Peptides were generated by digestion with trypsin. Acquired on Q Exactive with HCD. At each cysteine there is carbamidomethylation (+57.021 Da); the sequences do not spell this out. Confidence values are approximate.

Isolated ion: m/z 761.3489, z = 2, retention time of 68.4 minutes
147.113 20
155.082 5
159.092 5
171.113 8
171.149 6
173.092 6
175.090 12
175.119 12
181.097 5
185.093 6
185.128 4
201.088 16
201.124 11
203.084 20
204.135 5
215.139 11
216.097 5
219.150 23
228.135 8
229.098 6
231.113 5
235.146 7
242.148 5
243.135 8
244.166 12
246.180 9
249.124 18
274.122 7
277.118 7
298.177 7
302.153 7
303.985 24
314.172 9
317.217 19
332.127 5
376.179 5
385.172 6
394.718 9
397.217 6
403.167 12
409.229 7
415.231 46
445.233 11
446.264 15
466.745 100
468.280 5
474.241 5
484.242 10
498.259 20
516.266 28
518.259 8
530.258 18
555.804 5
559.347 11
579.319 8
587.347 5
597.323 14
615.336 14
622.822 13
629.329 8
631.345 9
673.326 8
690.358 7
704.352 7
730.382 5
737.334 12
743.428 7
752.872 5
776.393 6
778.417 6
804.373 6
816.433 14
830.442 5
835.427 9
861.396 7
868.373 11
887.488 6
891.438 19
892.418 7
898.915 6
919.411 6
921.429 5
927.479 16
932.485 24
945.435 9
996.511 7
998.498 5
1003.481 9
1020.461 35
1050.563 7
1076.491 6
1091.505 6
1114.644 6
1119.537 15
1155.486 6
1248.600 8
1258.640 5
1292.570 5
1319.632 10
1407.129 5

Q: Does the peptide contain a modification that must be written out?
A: None to report.

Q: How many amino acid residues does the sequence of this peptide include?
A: The peptide is 14 residues long.

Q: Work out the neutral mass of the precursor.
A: 1520.683 Da, from (m/z − 1.00728) × 2.

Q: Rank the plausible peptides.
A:
  AMAEVEDFVDPNGK (99%)

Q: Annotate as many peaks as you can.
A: 147.113: y1; 204.135: y2; 415.231: y4; 530.258: y5; 629.329: y6; 776.393: y7; 891.438: y8; 1020.461: y9; 1119.537: y10; 1319.632: y12; 203.084: b2; 274.122: b3; 403.167: b4; 397.217: y4-H2O; 175.090: a2; 332.127: int. MAE

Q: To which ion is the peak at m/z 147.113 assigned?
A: The ion observed at m/z 147.113 is y1. It represents the last residue (K), charge 1+.

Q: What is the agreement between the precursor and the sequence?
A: Theory gives m/z 761.3481; the error is then +1.0 ppm.

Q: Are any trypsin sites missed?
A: It has none.